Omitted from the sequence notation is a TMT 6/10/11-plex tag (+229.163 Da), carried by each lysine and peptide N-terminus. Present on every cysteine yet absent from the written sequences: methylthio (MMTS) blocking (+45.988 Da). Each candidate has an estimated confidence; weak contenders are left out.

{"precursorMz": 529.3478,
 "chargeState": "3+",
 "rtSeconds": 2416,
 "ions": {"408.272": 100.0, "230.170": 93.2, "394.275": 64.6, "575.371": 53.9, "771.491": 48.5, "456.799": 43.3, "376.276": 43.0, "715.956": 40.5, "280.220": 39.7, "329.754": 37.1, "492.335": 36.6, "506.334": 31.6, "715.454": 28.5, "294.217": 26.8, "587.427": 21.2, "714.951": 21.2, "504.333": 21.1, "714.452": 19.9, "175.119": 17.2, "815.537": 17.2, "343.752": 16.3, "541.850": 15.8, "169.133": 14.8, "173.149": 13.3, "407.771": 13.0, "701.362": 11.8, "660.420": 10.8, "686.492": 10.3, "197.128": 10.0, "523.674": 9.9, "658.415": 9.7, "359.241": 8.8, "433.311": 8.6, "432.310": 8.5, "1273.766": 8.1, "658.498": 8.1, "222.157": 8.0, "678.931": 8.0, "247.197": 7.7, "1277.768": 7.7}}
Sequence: KVEPVAQK
Certainty: firm, 99%
Other contenders: nothing close
Modified residues: only the fixed ones; Calculated mass: 1585.0172 Da; Explained intensity: 58%; Backbone bonds with an ion: 7 of 7; Source protein: Erythrocyte membrane protein band 4.1 like 2 (EPB41L2, A0A5F9DE50); Protein positions: 825-832; Stretches of unproven order: none
Peak labels:
PV-CO internal 169.133
PV internal 197.128
whole tag 230.170
b1²⁺ 294.217
b2²⁺ 343.752
y1 376.276
b3²⁺ 408.272
b4²⁺ 456.799
y2 504.333
b5²⁺ 506.334
precursor-NH3³⁺ 523.674
b6²⁺ 541.850
y3 575.371
b1 587.427
a2 658.498
b2 686.492
y5 771.491
b3 815.537

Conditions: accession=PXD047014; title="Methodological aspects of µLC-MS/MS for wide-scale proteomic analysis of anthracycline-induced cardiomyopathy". In terms of species, the sample is from Oryctolagus cuniculus. Recorded for this sample: strain: New Zealand White; material: left ventricular myocardium; tmt channels: daunorubicin-treated and saline control, 3 animals each. The proteins were cleaved with trypsin. Precursors were fragmented using HCD; instrument: Q Exactive.